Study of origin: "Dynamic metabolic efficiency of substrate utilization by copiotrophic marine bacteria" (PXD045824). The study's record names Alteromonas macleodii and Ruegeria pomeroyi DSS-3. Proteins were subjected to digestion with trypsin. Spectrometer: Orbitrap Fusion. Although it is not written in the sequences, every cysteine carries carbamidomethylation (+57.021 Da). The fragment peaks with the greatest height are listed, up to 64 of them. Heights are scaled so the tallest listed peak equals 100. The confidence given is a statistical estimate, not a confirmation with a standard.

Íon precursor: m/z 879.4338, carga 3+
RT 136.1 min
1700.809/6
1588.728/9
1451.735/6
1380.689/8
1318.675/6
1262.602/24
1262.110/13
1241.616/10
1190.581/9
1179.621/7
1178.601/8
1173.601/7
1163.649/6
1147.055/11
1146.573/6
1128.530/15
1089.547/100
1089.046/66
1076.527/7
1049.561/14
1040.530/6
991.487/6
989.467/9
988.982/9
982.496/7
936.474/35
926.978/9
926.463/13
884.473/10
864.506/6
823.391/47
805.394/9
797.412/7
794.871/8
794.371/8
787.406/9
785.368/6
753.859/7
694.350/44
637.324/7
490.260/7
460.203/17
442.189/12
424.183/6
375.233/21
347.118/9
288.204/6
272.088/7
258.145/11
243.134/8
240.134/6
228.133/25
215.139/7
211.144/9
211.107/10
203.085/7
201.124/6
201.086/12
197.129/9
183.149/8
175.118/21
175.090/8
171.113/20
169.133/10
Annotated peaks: {"175.118": "y1 +R", "375.233": "y3 +VT", "490.260": "y4 +D", "637.324": "y5 +F", "694.350": "y6 +G", "823.391": "y7 +E", "936.474": "y8 +I", "1049.561": "y9 +L", "1178.601": "y10 +E", "1380.689": "y12 +MA", "926.463": "y16^2+", "1040.530": "y18^2+ +VE", "1089.046": "y19^2+ +P", "1146.573": "y20^2+ +D", "1262.110": "y23^2+ +GSS", "171.113": "b2 +LG", "258.145": "b3 +S", "460.203": "b5 +SD", "785.368": "b8 +PVE", "794.371": "b15^2+", "1700.809": "b16 +L", "805.394": "y7-H2O", "240.134": "b3-H2O", "442.189": "b5-H2O", "991.487": "b19-H2O^2+", "169.133": "internal PV-CO", "175.090": "internal MA-CO", "197.129": "internal PV", "201.086": "internal AE", "201.124": "internal VT", "203.085": "internal MA", "215.139": "internal EL-CO", "243.134": "internal EL", "347.118": "internal GSSD", "794.871": "b15^2+ isotope", "1089.547": "y19^2+ isotope", "1262.602": "y23^2+ isotope"}
Top candidate: LGSSDPVELRSDMAELIEGFDVTR 0.99
Mods: none; Precursor error: -0.1 ppm; Explained intensity: 73%; Bonds covered: 17 of 23; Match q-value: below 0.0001; Source protein: Glutamate--tRNA ligase 1 (gltX1, Q5LWB2); Position in protein: 271-294; Species: Ruegeria pomeroyi; Stretches of unproven order: V7-E8, L9-D12, M13-A14, V22-T23